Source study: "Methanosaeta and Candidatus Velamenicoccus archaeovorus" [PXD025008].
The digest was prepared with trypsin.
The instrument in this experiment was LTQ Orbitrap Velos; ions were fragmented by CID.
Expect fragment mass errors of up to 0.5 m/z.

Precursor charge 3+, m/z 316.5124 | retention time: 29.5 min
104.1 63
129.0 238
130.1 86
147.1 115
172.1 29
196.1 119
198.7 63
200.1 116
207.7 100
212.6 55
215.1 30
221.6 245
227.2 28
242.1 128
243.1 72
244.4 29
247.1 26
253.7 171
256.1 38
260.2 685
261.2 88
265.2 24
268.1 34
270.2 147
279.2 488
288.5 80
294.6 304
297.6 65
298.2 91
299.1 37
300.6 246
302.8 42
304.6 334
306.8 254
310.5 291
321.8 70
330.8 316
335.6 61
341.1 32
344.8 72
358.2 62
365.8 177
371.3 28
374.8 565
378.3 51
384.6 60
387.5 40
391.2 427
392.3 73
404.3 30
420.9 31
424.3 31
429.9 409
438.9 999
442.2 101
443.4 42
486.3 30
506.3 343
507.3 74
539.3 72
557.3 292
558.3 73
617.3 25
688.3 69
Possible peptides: {"AKIEDMIK": 0.99}
Chemical formula: C41H74N10O13S; Calculated monoisotopic mass: 946.5158 Da; Precursor neutral mass: 946.515 Da; Order not shown by the fragments: I3-E4
Marked peaks: 104.1 = immonium M, 129.0 = y1-H2O, 147.1 = y1, 172.1 = a2, 196.1 = y3++, 200.1 = b2, 221.6 = b4++, 242.1 = y2-H2O, 253.7 = y4++, 260.2 = y2, 270.2 = b5-H2O++, 279.2 = b5++, 310.5 = p-H2O+++, 344.8 = b6++, 365.8 = y6-H2O++, 374.8 = y6++, 391.2 = y3, 392.3 = y3 isotope, 424.3 = b4-H2O, 438.9 = y7++, 442.2 = b4, 443.4 = b4 isotope, 506.3 = y4, 507.3 = y4 isotope, 539.3 = b5-H2O, 557.3 = b5, 558.3 = b5 isotope, 617.3 = y5-H2O, 688.3 = b6